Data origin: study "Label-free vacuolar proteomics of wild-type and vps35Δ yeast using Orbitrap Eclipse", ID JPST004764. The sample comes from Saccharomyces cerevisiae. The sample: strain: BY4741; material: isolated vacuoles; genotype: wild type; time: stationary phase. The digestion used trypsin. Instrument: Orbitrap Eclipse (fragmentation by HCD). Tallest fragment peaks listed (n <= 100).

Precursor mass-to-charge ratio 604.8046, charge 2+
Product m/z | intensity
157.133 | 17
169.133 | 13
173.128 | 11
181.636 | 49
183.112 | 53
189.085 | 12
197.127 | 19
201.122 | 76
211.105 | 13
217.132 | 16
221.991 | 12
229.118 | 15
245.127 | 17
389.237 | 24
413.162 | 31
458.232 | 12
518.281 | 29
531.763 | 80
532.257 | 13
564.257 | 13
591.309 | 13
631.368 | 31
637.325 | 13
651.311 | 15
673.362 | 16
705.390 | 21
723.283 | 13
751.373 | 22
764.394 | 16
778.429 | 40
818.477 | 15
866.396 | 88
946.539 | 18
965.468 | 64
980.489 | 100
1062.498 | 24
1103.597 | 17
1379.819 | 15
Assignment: EVSDFLELEK - 0.99
Formula: C54H85N11O20 | Cleavages seen: 6 of 9 | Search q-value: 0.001 | Protein match: ADP-ribosylation factor 3 (ARF3, P40994) | Protein positions: 138-147 | Cleavage: one end was not made by the enzyme
Labelled peaks: 389.237 y3+, 518.281 y4+, 631.368 y5+, 778.429 y6+, 980.489 y8+, 229.118 b2+, 1062.498 b9+, 531.763 y9-NH3++, 211.105 b2-H2O+, 413.162 b4-H2O+, 201.122 a2+